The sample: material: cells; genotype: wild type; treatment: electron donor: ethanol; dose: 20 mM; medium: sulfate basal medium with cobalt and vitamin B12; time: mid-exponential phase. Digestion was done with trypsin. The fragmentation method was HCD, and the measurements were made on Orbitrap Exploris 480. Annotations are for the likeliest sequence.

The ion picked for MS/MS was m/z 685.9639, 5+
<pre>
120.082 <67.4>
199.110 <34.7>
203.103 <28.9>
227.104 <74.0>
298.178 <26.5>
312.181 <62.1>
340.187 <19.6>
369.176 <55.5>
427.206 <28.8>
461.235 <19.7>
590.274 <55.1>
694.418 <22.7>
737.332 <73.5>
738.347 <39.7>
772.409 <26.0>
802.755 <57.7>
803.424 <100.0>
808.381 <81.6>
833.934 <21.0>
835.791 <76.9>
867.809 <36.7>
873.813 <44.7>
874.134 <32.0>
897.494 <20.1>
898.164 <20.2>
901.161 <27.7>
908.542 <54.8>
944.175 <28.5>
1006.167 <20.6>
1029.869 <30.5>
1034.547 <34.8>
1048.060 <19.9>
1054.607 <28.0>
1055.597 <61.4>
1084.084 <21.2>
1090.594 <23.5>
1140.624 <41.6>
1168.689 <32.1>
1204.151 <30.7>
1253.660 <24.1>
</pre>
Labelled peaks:
120.082  imm. F
199.110  a2
227.104  b2
312.181  y2
340.187  b3
369.176  y5^2+
427.206  y3
461.235  y7^2+
590.274  y4
737.332  y5
802.755  b23^3+
808.381  y6
833.934  b15-H2O^2+
835.791  b24^3+
901.161  y24^3+
Suggested sequence: PEIADAQTYLERLLAAPRPGGEGVLAFYDHR, 90%
Calculated monoisotopic mass: 3424.7528 Da; Cleavages seen: 10 of 30; Protein match: 4-amino-4-deoxychorismate lyase (C3Y92_13555, A0A4P6HLW6); Residues: 2-32; Residues whose order the peaks leave open: P1-E2, A4-Q7, T8-G23, H30-R31